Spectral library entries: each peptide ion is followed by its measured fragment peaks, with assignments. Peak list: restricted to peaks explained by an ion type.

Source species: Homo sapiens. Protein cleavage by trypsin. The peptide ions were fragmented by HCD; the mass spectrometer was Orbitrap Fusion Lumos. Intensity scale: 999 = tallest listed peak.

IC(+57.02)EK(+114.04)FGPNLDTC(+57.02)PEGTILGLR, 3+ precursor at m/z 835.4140
955.557  999 "y(9)" | 1115.583  213 "y(10)"
478.283  199 "y(9)²⁺" | 729.461  191 "y(7)"
1331.666  155 "y(12)" | 1216.624  144 "y(11)"
274.122  124 "b(2)" | 858.502  112 "y(8)"
849.398  80 "b(6)" | 558.293  76 "y(10)²⁺"
792.372  66 "b(5)" | 645.305  62 "b(4)"
175.119  52 "y(1)" | 828.436  51 "y(15)²⁺"
1060.484  48 "b(8)" | 686.324  41 "b(11)-H2O²⁺"
519.255  38 "internal EK(+114.04)F" | 227.103  37 "internal PE"
ID confidence: 0.99

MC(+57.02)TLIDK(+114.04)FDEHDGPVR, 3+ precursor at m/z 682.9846
878.945  999 "y(14)²⁺ M+1" | 715.330  930 "y(11)²⁺ M+1"
428.262  817 "y(4)" | 771.380  693 "y(12)²⁺"
878.447  692 "y(14)²⁺" | 714.824  612 "y(11)²⁺"
827.913  466 "y(13)²⁺" | 657.319  439 "y(10)²⁺"
292.080  431 "b(2)" | 924.417  374 "y(8)"
1071.501  332 "y(9)" | 543.285  312 "y(5)"
958.469  305 "y(15)²⁺" | 680.349  302 "y(6)"
809.401  285 "y(7)" | 662.340  279 "y(6)-H2O"
ID confidence: 0.99